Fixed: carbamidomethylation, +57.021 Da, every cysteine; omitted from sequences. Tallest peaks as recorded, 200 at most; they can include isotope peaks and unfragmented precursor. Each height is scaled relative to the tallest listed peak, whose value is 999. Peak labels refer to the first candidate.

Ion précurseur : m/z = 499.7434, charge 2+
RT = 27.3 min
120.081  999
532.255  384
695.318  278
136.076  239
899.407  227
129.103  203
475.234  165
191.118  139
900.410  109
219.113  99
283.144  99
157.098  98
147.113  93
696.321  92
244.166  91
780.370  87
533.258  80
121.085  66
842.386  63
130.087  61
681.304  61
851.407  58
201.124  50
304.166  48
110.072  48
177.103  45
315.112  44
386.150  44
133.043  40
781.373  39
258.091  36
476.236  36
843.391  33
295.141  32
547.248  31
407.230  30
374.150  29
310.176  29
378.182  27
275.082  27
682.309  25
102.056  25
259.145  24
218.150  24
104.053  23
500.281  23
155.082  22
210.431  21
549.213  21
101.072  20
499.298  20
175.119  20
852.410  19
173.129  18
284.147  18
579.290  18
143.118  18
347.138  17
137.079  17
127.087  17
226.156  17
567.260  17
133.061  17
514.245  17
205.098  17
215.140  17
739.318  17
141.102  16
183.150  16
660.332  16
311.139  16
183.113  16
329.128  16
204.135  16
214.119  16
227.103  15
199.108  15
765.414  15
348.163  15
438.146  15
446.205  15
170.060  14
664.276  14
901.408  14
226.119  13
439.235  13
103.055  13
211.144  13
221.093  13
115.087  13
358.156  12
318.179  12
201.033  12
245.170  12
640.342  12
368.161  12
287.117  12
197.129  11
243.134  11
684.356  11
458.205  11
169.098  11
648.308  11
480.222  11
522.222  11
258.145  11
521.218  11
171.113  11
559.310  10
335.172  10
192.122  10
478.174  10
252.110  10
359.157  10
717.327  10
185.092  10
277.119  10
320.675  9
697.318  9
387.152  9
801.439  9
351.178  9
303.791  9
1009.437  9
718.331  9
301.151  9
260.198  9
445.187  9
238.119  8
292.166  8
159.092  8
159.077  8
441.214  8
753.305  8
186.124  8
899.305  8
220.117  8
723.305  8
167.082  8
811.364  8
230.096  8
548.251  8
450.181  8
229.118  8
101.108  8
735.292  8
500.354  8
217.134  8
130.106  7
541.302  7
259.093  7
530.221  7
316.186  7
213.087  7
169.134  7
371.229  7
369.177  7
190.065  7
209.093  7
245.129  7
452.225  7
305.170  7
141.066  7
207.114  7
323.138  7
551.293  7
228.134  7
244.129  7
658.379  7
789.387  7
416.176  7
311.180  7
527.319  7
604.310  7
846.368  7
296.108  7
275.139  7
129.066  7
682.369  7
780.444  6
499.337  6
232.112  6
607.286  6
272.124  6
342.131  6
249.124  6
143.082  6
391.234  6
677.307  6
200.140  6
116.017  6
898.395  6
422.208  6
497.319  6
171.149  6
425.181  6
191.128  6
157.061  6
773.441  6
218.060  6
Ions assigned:
147.113 y1 +K
218.150 y2 +A
378.182 y3 +C
475.234 y4 +P
238.119 y4^2
532.255 y5 +G
695.318 y6 +Y
348.163 y6^2
842.386 y7 +F
899.407 y8 +G
157.098 b2 +VG
304.166 b3 +F
130.087 y1-17
200.140 y2-18
201.124 y2-17
458.205 y4-17
129.103 a2
127.087 GP-28 internal
155.082 GP internal
177.103 GF-28 internal
205.098 GF internal
221.093 YG internal
230.096 PC-28 internal
258.091 PC internal
283.144 FY-28 internal
311.139 FY internal
315.112 GPC internal
329.128 PCA internal
368.161 GFY internal
386.150 GPCA internal
425.181 GFYG internal
478.174 YGPC internal
101.108 K immonium
120.081 F immonium
133.043 C(cam) immonium
136.076 Y immonium
121.085 F immonium iso1
130.106 a2 iso1
137.079 Y immonium iso1
259.093 PC internal iso1
284.147 FY-28 internal iso1
305.170 b3 iso1
387.152 GPCA internal iso1
476.236 y4 iso1
533.258 y5 iso1
696.321 y6 iso1
697.318 y6 iso2
843.391 y7 iso1
900.410 y8 iso1
901.408 y8 iso2
Sequence: VGFYGPCAK
Certainty: firm, 99%
Mods: only the fixed ones | Elemental formula: C46H67N11O12S | Error: +3.1 ppm | Bond coverage: 8 of 8 | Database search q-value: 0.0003 | Precursor neutral mass: 997.472 Da | Order not shown by the fragments: none

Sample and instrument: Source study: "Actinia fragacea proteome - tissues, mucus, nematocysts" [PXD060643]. Derived from Actinia fragacea. The sample: extract: SDT buffer protein extract, trypsin digest. Proteolysis: trypsin. Peptides were fragmented with HCD and the spectra were recorded on Q Exactive HF.